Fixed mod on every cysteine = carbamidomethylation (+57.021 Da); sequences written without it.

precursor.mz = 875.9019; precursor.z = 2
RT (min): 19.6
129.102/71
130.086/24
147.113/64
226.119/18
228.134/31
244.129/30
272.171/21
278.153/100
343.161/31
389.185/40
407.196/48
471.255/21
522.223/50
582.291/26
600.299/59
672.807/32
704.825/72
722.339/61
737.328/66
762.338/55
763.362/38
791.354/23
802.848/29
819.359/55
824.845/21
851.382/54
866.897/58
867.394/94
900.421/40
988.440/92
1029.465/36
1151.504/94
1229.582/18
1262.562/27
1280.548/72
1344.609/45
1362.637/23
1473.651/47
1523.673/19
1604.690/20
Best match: LNDKEYHESIDEMK (confidence 99%)
Formula: C74H115N19O28S; Mass error: +0.7 ppm; Bond coverage: 12 of 13; Neutral mass: 1749.789 Da; Order not shown by the fragments: S9-I10
What each peak is:
y1	147.113
y2	278.153
y3	407.196
y4	522.223
y6	722.339
y7	851.382
y8	988.440
y9	1151.504
y10	1280.548
y11^2	704.825
y12	1523.673
y12^2	762.338
y13^2	819.359
b2	228.134
b3	343.161
b4	471.255
b5	600.299
b6	763.362
b7	900.421
b8	1029.465
b10	1229.582
b11	1344.609
b11^2	672.807
b12	1473.651
b12^2	737.328
b13	1604.690
b13^2	802.848
y1-18	129.102
y1-17	130.086
y3-18	389.185
b5-18	582.291
precursor-18^2	866.897
precursor-17^2	867.394
DK internal	244.129

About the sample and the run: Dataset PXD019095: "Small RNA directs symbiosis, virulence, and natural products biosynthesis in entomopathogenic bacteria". Sample: Photorhabdus laumondii. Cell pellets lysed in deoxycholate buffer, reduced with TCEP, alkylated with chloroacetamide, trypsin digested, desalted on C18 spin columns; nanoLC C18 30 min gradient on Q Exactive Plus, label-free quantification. Proteolytic enzyme: trypsin.